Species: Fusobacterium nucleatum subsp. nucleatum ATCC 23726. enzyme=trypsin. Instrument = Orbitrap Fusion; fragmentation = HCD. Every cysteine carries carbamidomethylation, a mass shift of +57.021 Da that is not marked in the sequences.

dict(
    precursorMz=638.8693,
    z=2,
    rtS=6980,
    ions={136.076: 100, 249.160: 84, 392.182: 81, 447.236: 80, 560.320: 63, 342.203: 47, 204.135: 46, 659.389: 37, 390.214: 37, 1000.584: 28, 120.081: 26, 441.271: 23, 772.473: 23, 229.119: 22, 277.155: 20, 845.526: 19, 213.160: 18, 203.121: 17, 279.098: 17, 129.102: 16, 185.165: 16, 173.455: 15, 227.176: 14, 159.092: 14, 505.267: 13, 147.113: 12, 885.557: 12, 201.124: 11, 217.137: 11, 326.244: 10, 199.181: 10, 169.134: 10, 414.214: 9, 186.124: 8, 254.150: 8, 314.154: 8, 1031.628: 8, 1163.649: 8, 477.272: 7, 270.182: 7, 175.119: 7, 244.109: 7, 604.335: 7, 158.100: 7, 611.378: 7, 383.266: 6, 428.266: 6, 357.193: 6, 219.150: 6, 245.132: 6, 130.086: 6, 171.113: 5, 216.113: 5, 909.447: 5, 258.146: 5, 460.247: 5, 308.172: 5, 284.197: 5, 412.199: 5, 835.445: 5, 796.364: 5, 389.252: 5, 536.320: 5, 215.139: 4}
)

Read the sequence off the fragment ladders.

A neutral mass of 1275.724 Da follows from the precursor at m/z 638.8693 with charge 2+.

y ladder from the C-terminus, baseline water + proton = 19.018:
y1 147.113: +128.095 = K
y2 204.135: +57.022 = G
y3 390.214: +186.079 = W
y4 447.236: +57.022 = G
y5 560.320: +113.084 = L/I
y6 659.389: +99.069 = V
y7 772.473: +113.084 = L/I
y8 885.557: +113.084 = L/I
y9 1000.584: +115.027 = D
y10 1163.649: +163.065 = Y
Interval from the last y ion to the full peptide (MH+): 113.08 = L/I

The b series goes from the N-terminus, and its starting value is a proton (1.007):
b2 277.155: +276.148 = a mass that would fit L/I + Y
b3 392.182: +115.027 = D
b4 505.267: +113.085 = L/I

Peptide match IYDLLVIGWGK; calc. mass 1275.723 Da. Caveat: nothing in these steps tells L from I.

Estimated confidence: confident, 99%
Ion assignments: y1-H2O+ = 129.102 | y1-NH3+ = 130.086 | Imm-Y = 136.076 | y1+ = 147.113 | Imm-W = 159.092 | int IG = 171.113 | int LV-CO = 185.165 | y2-H2O+ = 186.124 | int LL-CO = 199.181 | int DL-CO = 201.124 | y2+ = 204.135 | int LV = 213.160 | int GW-CO = 216.113 | int LL = 227.176 | int DL = 229.119 | int GW = 244.109 | a2+ = 249.160 | int VIG = 270.182 | b2+ = 277.155 | int YD = 279.098 | int LLV = 326.244 | int DLL = 342.203 | int IGW = 357.193 | int LVIG = 383.266 | y3+ = 390.214 | b3+ = 392.182 | int IGWG = 414.214 | int DLLV = 441.271 | y4+ = 447.236 | a4+ = 477.272 | b4+ = 505.267 | y5+ = 560.320 | y6+ = 659.389 | y7+ = 772.473 | y8+ = 885.557 | y9+ = 1000.584 | y10+ = 1163.649